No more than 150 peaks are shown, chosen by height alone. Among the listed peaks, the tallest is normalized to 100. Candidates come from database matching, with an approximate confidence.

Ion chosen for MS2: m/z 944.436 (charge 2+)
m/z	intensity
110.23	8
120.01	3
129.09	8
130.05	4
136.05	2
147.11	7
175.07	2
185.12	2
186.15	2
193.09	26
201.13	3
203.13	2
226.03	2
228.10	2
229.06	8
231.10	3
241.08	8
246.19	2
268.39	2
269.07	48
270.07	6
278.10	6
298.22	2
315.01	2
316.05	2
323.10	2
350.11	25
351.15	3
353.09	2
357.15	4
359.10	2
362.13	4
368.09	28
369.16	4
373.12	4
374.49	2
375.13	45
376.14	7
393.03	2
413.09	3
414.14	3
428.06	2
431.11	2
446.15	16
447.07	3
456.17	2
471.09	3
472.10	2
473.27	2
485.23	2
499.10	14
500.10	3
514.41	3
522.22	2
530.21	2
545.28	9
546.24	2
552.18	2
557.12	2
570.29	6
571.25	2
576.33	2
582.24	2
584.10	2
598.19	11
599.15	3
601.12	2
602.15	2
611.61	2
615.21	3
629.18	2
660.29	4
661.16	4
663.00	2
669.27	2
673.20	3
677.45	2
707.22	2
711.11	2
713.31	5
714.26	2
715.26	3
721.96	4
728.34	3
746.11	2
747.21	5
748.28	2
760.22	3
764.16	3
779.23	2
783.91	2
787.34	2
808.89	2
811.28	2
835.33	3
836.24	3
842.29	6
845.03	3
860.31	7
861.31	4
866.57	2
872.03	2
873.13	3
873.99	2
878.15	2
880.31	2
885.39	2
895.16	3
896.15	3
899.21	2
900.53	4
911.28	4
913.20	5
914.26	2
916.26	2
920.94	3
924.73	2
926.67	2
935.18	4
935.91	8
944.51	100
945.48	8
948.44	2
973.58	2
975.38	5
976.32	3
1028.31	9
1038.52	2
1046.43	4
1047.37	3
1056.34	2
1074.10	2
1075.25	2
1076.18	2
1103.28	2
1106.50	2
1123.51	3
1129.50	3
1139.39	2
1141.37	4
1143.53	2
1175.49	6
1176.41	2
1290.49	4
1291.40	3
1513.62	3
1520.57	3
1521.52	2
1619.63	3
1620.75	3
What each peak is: 129.09 y1-H2O | 147.11 y1 | 241.08 a2 | 269.07 b2 | 278.10 y2 | 350.11 b3-H2O | 351.15 b3-H2O isotope | 357.15 y3-H2O | 368.09 b3 | 369.16 b3 isotope | 375.13 y3 | 376.14 y3 isotope | 446.15 y4 | 447.07 y4 isotope | 471.09 a4 | 499.10 b4 | 500.10 b4 isotope | 545.28 y5 | 546.24 y5 isotope | 570.29 a5 | 598.19 b5 | 599.15 b5 isotope | 660.29 y6 | 713.31 b6 | 714.26 b6 isotope | 747.21 y7 | 748.28 y7 isotope | 842.29 b7 | 860.31 y8 | 861.31 y8 isotope | 913.20 b8 | 914.26 b8 isotope | 935.18 prec-H2O++ | 975.38 y9 | 976.32 y9 isotope | 1028.31 b9 | 1046.43 y10 | 1047.37 y10 isotope | 1123.51 b10-H2O | 1141.37 b10 | 1175.49 y11 | 1176.41 y11 isotope | 1290.49 y12 | 1291.40 y12 isotope | 1513.62 b14 | 1520.57 y14 | 1521.52 y14 isotope | 1619.63 y15 | 1620.75 y15 isotope
Match: HMVMVDEADLSDVAPMK (99%)
Modifications: none
Chemical formula: C79H130N20O27S3
Theoretical neutral mass: 1886.8576 Da
Intensity explained: 49%
Source protein: Integrator complex subunit 6 (IntS6, Q9W485)

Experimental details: Organisms in this study: Drosophila melanogaster and Homo sapiens. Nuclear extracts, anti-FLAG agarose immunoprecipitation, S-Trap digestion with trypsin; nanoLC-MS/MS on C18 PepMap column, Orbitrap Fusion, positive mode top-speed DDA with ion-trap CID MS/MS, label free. Digest: trypsin. Acquisition instrument: Orbitrap Fusion. Expect fragment mass errors of up to 0.5 m/z.